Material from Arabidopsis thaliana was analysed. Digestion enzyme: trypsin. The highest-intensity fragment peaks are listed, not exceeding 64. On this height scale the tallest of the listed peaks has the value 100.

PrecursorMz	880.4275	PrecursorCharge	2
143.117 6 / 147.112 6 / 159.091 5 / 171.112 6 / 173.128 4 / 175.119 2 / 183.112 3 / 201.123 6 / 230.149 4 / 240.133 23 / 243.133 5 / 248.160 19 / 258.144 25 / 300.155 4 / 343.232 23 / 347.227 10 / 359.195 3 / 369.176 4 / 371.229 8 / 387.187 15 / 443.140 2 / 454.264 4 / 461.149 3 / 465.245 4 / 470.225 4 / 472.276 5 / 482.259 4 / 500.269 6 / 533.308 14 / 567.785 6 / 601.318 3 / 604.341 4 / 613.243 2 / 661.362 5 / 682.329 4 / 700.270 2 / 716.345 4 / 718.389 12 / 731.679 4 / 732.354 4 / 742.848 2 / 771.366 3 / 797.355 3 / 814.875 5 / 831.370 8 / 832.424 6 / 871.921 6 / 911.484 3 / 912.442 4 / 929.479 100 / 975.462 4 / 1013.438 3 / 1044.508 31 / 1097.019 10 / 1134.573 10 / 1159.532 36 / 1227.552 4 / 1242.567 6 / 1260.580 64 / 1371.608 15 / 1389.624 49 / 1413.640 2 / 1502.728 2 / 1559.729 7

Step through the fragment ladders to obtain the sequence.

With a charge of 2+, the precursor at m/z 880.4275 amounts to 1758.840 Da as a neutral molecule.

y series from the C-terminal end, starting value H2O + H+ (19.018):
y1 147.112: +128.094 = K
y2 248.160: +101.048 = T
y3 347.227: +99.067 = V
y4 533.308: +186.081 = W
y5 604.341: +71.033 = A
y6 661.362: +57.021 = G
y7 718.389: +57.027 = G
y8 832.424: +114.035 = N
y9 929.479: +97.055 = P
y10 1044.508: +115.029 = D
y11 1159.532: +115.024 = D
y12 1260.580: +101.048 = T
y13 1389.624: +129.044 = E
y15 1559.729: +170.105 = a gap that may be A + V, or G + L/I (this step gives no order)
The last y ion falls 200.12 short of MH+, which corresponds to a gap that may be L/I + S, or T + V (this step gives no order)

Take a proton (1.007) as the start and read the b series from the N-terminus:
b2 201.123: +200.116 = a gap that may be L/I + S, or T + V (this step gives no order)
b3 258.144: +57.021 = G
b4 371.229: +113.085 = L/I
b5 500.269: +129.040 = E
b6 601.318: +101.049 = T
b7 716.345: +115.027 = D
b8 831.370: +115.025 = D
b? 1227.552: +396.182 = unidentified residues
b? 1413.640: +186.088 = W
From the final b ion to the full peptide (MH+, water subtracted): 328.20 = unidentified residues

These singly charged ions give only part of the sequence: (200.116 Da)GLETDDPNGGAWVTK. L is written for L/I.

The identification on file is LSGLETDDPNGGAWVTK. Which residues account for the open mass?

200.116: LS, 200.116 by calculation
The whole peptide comes to 1758.842 Da, against 1758.840 measured.

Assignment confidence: 0.99
Identified fragments:
- 143.117: internal GL-CO
- 147.112: y1
- 159.091: W immonium
- 171.112: internal GL
- 173.128: a2
- 183.112: b2-H2O
- 201.123: b2
- 230.149: a3
- 240.133: b3-H2O
- 243.133: internal LE
- 248.160: y2
- 258.144: b3
- 300.155: internal GLE
- 343.232: a4
- 347.227: y3
- 371.229: b4
- 387.187: internal SGLE
- 461.149: internal ETDD
- 465.245: y9(2+)
- 472.276: a5
- 482.259: b5-H2O
- 500.269: b5
- 533.308: y4
- 601.318: b6
- 604.341: y5
- 661.362: y6
- 716.345: b7
- 718.389: y7
- 742.848: y14-H2O(2+)
- 771.366: y15-H2O(2+)
- 814.875: y16-H2O(2+)
- 831.370: b8
- 832.424: y8
- 871.921: prec-NH3(2+)
- 929.479: y9
- 1044.508: y10
- 1159.532: y11
- 1227.552: b13
- 1242.567: y12-H2O
- 1260.580: y12
- 1371.608: y13-H2O
- 1389.624: y13
- 1413.640: b14
- 1559.729: y15